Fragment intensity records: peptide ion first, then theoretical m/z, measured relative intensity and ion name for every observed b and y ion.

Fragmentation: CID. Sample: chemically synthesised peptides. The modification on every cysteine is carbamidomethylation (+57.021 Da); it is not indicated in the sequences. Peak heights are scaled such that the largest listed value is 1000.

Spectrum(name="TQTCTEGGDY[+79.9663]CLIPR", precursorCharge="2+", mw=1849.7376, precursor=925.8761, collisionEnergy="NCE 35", msms=[(272.172,440,"y2"),(331.161,30,"b3"),(385.256,120,"y3"),(491.192,30,"b4"),(498.340,90,"y4"),(508.717,20,"y7^2"),(565.739,60,"y9^2"),(592.240,40,"b5"),(630.260,20,"y10^2"),(658.370,200,"y5"),(680.784,40,"y11^2"),(721.282,130,"b6"),(760.799,140,"y12^2"),(778.304,40,"b7"),(811.323,470,"y13^2"),(835.325,50,"b8"),(875.352,60,"y14^2"),(901.400,400,"y6"),(950.352,90,"b9"),(1016.427,130,"y7"),(1073.449,340,"y8"),(1130.470,850,"y9"),(1193.382,110,"b10"),(1259.513,180,"y10"),(1353.412,30,"b11"),(1360.560,240,"y11"),(1466.496,150,"b12"),(1520.591,80,"y12"),(1579.580,1000,"b13"),(1621.639,150,"y13"),(1676.633,40,"b14")])

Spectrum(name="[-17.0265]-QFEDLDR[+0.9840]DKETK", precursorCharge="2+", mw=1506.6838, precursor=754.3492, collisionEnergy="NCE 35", msms=[(248.160,560,"y2"),(259.108,60,"b2"),(377.203,180,"y3"),(388.150,90,"b3"),(446.722,60,"y7^2"),(502.204,40,"b8^2"),(503.177,1000,"b4"),(505.298,890,"y4"),(560.778,510,"y9^2"),(566.251,230,"b9^2"),(616.261,690,"b5"),(620.325,860,"y5"),(625.299,140,"y10^2"),(630.773,90,"b10^2"),(681.296,90,"b11^2"),(698.833,20,"y11^2"),(731.288,800,"b6"),(777.410,650,"y6"),(892.437,200,"y7"),(1003.400,200,"b8"),(1005.521,90,"y8"),(1120.548,80,"y9"),(1260.538,320,"b10"),(1361.586,190,"b11")])

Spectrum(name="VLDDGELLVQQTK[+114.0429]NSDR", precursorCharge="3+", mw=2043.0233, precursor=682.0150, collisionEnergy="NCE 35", msms=[(213.160,30,"b2"),(328.187,10,"b3"),(443.214,10,"b4"),(481.736,10,"y7^2"),(491.221,20,"y4"),(545.765,30,"y8^2"),(595.300,70,"y9^2"),(629.278,20,"b6"),(651.842,50,"y10^2"),(708.384,60,"y11^2"),(733.359,10,"y5"),(742.362,20,"b7"),(772.905,20,"y12^2"),(801.416,50,"y13^2"),(834.406,10,"y6"),(855.446,20,"b8"),(858.929,100,"y14^2"),(916.443,1000,"y15^2"),(954.514,10,"b9"),(962.465,10,"y7"),(972.985,90,"y16^2"),(1090.524,20,"y8"),(1189.592,10,"y9")])

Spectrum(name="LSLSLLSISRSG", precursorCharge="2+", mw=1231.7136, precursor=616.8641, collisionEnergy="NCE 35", msms=[(201.123,50,"b2"),(314.207,50,"b3"),(319.172,450,"y3"),(401.239,75,"b4"),(406.204,850,"y4"),(514.324,375,"b5"),(516.806,125,"y10^2"),(519.289,550,"y5"),(535.832,525,"b10^2"),(560.322,25,"y11^2"),(579.348,900,"b11^2"),(606.321,600,"y6"),(627.408,175,"b6"),(714.440,150,"b7"),(719.405,1000,"y7"),(827.524,200,"b8"),(832.489,200,"y8"),(914.556,150,"b9"),(919.521,250,"y9"),(1032.605,75,"y10"),(1070.657,775,"b10")])

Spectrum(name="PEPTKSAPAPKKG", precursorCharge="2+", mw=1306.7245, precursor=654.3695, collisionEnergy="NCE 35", msms=[(204.134,30,"y2"),(227.103,50,"b2"),(425.203,10,"b4"),(429.282,110,"y4"),(442.272,20,"y9^2"),(492.795,10,"y10^2"),(500.319,10,"y5"),(541.322,1000,"y11^2"),(553.298,80,"b5"),(597.372,160,"y6"),(605.843,40,"y12^2"),(616.854,300,"b12^2"),(640.330,50,"b6"),(668.409,30,"y7"),(711.367,50,"b7"),(755.441,110,"y8"),(808.420,10,"b8"),(879.457,140,"b9"),(883.536,30,"y9"),(984.584,10,"y10"),(1081.636,260,"y11"),(1104.605,100,"b11")])

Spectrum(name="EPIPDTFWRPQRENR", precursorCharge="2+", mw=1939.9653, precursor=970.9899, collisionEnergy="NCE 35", msms=[(695.360,458,"y10^2"),(857.942,83,"y13^2"),(883.934,833,"b14^2"),(906.469,1000,"y14^2"),(955.518,83,"y7")])

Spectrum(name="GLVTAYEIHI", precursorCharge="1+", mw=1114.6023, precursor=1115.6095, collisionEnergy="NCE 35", msms=[(382.245,20,"y3"),(442.266,20,"b5"),(511.287,50,"y4"),(605.329,30,"b6"),(674.351,70,"y5"),(734.372,210,"b7"),(745.388,70,"y6"),(846.436,90,"y7"),(847.456,210,"b8"),(945.504,20,"y8"),(984.515,1000,"b9"),(1058.588,20,"y9")])

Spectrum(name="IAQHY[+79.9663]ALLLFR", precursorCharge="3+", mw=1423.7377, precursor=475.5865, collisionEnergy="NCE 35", msms=[(175.119,20,"y1"),(185.128,30,"b2"),(218.139,30,"y3^2"),(274.681,180,"y4^2"),(322.187,470,"y2"),(331.223,40,"y5^2"),(347.141,20,"b5^2"),(382.660,260,"b6^2"),(435.271,1000,"y3"),(439.202,500,"b7^2"),(450.246,20,"b4"),(495.744,660,"b8^2"),(548.355,650,"y4"),(552.286,380,"b9^2"),(556.786,30,"y8^2"),(620.816,120,"y9^2"),(625.820,10,"b10^2"),(656.334,140,"y10^2"),(661.440,160,"y5"),(764.313,240,"b6"),(877.397,460,"b7"),(990.481,110,"b8")])

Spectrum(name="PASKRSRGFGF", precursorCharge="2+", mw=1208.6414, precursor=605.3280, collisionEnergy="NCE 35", msms=[(223.108,111,"y2"),(370.176,56,"y3"),(384.224,167,"b4"),(392.233,611,"b7^2"),(420.744,111,"b8^2"),(477.767,278,"y8^2"),(494.278,167,"b9^2"),(521.283,278,"y9^2"),(522.789,611,"b10^2"),(540.325,500,"b5"),(556.802,1000,"y10^2"),(583.299,611,"y5"),(670.331,500,"y6"),(783.458,111,"b7"),(826.432,111,"y7"),(954.527,56,"y8")])

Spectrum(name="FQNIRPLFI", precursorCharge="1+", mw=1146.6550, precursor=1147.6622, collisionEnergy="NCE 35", msms=[(390.177,130,"b3"),(489.307,160,"y4"),(503.261,100,"b4"),(645.408,90,"y5"),(659.362,1000,"b5"),(756.415,20,"b6"),(758.492,180,"y6"),(869.499,130,"b7"),(872.535,90,"y7"),(1000.594,50,"y8"),(1016.568,490,"b8")])